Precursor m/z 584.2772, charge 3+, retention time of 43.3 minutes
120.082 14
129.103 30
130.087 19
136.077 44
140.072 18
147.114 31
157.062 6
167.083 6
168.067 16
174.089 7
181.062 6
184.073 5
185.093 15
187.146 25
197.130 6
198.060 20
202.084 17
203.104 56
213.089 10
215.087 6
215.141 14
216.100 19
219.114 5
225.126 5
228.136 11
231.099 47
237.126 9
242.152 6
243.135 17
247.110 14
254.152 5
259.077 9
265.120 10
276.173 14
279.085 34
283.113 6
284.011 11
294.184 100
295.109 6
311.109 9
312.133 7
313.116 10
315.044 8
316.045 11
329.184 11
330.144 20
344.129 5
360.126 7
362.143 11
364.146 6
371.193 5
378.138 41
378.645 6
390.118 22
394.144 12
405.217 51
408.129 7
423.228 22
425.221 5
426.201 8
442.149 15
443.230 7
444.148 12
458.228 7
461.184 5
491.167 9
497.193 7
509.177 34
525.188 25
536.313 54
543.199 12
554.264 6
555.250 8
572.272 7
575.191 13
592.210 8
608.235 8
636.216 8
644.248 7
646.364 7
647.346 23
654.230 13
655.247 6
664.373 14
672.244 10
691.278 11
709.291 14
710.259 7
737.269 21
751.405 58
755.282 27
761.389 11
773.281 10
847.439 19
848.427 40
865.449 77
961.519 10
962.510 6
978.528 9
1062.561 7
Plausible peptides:
1. TEM[Oxidation]MYTINSQLEFK (70%)
2. TEMM[Oxidation]YTINSQLEFK (30%)
Same sequence; the site is what is uncertain.
Species: Homo sapiens; Precursor neutral mass: 1749.810 Da
Fragment annotation, assuming the first:
120.082,Imm-F
129.103,y1-H2O
130.087,y1-NH3
136.077,Imm-Y
147.114,y1
174.089,NS-CO internal
184.073,NS-H2O internal
187.146,TI-CO internal
197.130,TI-H2O internal
202.084,NS internal
203.104,a2
213.089,b2-H2O
215.141,TI internal
216.100,SQ internal
225.126,LE-H2O internal
228.136,IN internal
231.099,b2
237.126,YT-CO internal
242.152,QL internal
243.135,LE internal
247.110,YT-H2O internal
265.120,YT internal
276.173,y2-H2O
279.085,M[Oxidation]M internal
294.184,y2
312.133,NSQ-H2O internal
329.184,TIN internal
330.144,NSQ internal
360.126,b3-H2O
371.193,QLE internal
378.138,b3
390.118,EM[Oxidation]M-H2O internal
405.217,y3-H2O
408.129,EM[Oxidation]M internal
423.228,y3
442.149,M[Oxidation]MY internal
443.230,INSQ internal
458.228,SQLE internal
491.167,b4-H2O
509.177,b4
536.313,y4
543.199,M[Oxidation]MYT internal
644.248,a5
646.364,y5-H2O
647.346,y5-NH3
654.230,b5-H2O
664.373,y5
672.244,b5
709.291,b6-CH4SO
751.405,y6
755.282,b6-H2O
847.439,y7-H2O
848.427,y7-NH3
865.449,y7
978.528,y8
1062.561,y9-NH3

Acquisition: Sample: Homo sapiens. Peptides were generated by digestion with trypsin. Fragment ions were generated by HCD.